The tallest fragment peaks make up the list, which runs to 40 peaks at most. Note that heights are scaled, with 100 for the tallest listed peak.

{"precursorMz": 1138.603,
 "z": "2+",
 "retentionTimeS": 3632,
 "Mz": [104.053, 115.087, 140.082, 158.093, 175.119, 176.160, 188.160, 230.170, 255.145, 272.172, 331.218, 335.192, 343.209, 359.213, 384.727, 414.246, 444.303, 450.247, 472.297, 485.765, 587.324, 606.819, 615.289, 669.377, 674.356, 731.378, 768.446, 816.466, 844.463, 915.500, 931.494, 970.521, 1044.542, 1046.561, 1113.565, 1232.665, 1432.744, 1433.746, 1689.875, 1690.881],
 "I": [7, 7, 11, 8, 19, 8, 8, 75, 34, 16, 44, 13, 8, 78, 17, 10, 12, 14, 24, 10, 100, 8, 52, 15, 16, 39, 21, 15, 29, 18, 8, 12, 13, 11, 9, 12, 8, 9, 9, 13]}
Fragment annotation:
- 158.093: y1-NH3
- 175.119: y1
- 230.170: tag ion
- 255.145: y2-NH3
- 272.172: y2
- 331.218: a1
- 343.209: y3
- 359.213: b1
- 414.246: y4
- 444.303: a2
- 472.297: b2
- 587.324: b3
- 615.289: y5-NH3
- 674.356: b4
- 731.378: b5
- 816.466: a6
- 844.463: b6
- 915.500: b7
- 1044.542: b8
- 1046.561: y9
- 1113.565: b9-H2O
- 1232.665: y11
- 1432.744: y13
- 1433.746: y13 isotope
- 1689.875: y16
- 1690.881: y16 isotope
Leading candidate: [TMT6plex]-ELDSGLAESVSTLIW[Dioxidation]AAPR
Chance of being right: 85%
Other possibilities: nothing close
PTMs: a TMT 6/10/11-plex tag on the N-terminus and dioxidation on W15 | Calculated monoisotopic mass: 2275.1899 Da | Explained intensity: 81% | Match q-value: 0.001 | Organism: Mus musculus | Order taken from the database: S9-V10, S11-W15

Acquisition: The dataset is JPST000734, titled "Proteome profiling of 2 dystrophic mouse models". Sample origin: Mus musculus. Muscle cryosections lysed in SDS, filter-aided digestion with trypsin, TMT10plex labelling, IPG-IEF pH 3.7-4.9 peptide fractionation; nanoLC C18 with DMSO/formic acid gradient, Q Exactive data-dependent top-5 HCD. The digesting enzyme was trypsin. How were the spectra acquired? On Q Exactive, using HCD.